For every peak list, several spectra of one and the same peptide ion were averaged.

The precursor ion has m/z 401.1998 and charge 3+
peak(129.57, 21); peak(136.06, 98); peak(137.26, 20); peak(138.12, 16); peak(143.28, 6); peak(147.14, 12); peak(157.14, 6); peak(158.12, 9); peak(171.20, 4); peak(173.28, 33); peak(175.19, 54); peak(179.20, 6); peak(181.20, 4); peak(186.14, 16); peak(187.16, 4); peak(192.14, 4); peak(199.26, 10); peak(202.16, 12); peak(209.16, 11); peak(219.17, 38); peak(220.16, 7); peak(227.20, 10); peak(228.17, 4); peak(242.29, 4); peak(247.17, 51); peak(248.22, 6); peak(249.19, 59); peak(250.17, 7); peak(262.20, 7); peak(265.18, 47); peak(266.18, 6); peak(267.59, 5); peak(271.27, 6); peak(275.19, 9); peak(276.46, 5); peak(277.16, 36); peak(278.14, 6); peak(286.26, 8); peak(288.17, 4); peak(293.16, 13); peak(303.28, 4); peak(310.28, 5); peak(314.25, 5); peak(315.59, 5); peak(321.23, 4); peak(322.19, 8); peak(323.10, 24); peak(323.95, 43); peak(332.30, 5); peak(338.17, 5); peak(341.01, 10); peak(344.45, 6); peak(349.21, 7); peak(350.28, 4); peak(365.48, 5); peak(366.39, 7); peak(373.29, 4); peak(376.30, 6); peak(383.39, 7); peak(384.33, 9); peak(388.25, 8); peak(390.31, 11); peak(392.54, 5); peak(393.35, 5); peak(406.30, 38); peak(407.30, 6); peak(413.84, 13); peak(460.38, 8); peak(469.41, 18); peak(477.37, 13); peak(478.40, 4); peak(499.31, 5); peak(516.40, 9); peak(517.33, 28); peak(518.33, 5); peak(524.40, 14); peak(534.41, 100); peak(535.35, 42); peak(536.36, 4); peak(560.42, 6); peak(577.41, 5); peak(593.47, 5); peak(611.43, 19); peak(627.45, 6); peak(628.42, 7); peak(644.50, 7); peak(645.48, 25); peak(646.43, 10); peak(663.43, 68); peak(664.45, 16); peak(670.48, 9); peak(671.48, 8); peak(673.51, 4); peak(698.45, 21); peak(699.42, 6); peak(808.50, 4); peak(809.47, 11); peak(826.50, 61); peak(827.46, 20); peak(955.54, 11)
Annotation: 534.41: y5 | 136.06: Y immonium | 663.43: y6 | 826.50: y7 | 247.17: b2 | 535.35: y5 iso1 | 219.17: a2 | 827.46: y7 iso1 | 469.41: y8-H2O^2+ | 664.45: y6 iso1 | 477.37: y4 | 413.84: y7^2+ | 147.14: y1 | 390.31: y3 | 809.47: y7-NH3 | 955.54: y8 | 460.38: y4-NH3 | 376.30: b3 | 332.30: y6^2+ | 303.28: y2
Peptide: VFEYEGSSRK [firm]
Theoretical neutral mass: 1200.5775 Da
Stretches of unproven order: V1-F2

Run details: This one is from Zea mays. The spectra were recorded with HCD fragmentation. Fragments were measured at unit resolution, so match them within 0.5 m/z.